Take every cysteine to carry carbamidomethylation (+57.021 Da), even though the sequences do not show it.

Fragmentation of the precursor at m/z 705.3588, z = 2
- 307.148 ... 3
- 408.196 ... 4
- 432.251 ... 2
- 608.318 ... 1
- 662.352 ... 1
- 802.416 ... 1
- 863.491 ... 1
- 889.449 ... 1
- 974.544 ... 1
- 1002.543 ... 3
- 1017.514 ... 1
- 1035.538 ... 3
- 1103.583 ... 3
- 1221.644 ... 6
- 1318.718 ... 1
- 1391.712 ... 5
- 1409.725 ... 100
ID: STSVGDRVSITCK
Probability: 99%
Formula: C56H100N18O22S | Explained intensity: 93% | Cleavages seen: 7 of 12 | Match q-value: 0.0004
Labelled peaks: {"y2": 307.148, "y3": 408.196, "y7^2+": 432.251, "y5": 608.318, "b8": 802.416, "y7": 863.491, "b9": 889.449, "a10": 974.544, "b10": 1002.543, "y9": 1035.538, "b11": 1103.583, "y11": 1221.644, "prec": 1409.725}

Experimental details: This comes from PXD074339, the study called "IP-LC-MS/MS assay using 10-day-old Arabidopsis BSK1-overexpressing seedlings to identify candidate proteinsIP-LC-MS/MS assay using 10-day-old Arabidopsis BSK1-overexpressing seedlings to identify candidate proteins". Source species: Arabidopsis thaliana. Sample conditions: material: seedlings; time: 10 days; extract: anti-GFP immunoprecipitation. Cleaved with trypsin. The instrument in this experiment was timsTOF Pro; ions were fragmented by CID.